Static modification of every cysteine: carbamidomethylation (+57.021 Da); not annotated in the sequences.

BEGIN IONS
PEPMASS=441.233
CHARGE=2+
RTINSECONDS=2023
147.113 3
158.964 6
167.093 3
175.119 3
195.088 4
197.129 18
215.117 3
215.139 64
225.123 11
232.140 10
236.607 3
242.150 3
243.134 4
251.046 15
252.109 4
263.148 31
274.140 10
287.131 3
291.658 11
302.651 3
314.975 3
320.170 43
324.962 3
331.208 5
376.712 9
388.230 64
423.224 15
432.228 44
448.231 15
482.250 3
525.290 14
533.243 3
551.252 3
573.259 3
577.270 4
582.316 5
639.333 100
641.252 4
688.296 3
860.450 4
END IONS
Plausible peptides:
* EIGGHGVGR, probability 0.99
Calculated mass: 880.4515 Da
Share of listed intensity explained: 78%
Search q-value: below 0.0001
Protein: Methionine aminopeptidase (map, A0A150WUE6)
Location: 166-174
Order taken from the database: none
Assignments:
- 175.119: y1
- 232.140: y2
- 331.208: y3
- 388.230: y4
- 525.290: y5
- 263.148: y5++
- 582.316: y6
- 291.658: y6++
- 639.333: y7
- 320.170: y7++
- 376.712: y8++
- 243.134: b2
- 551.252: b6
- 215.117: y2-NH3
- 225.123: b2-H2O
- 533.243: b6-H2O
- 215.139: a2
- 432.228: precursor-H2O++
- 167.093: int GH-CO
- 195.088: int GH
- 252.109: int GGH

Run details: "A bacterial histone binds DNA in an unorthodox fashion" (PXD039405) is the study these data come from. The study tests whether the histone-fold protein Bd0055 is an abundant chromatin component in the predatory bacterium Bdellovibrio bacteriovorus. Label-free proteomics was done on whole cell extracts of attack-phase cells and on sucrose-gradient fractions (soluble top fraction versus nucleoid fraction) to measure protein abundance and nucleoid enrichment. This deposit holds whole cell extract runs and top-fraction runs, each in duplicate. Sample details: organism: Bdellovibrio bacteriovorus; material: cells; extract: whole cell extract; method: Q Exactive, HCD, 120 min gradient. Peptides were generated by digestion with trypsin. Fragmentation used: HCD.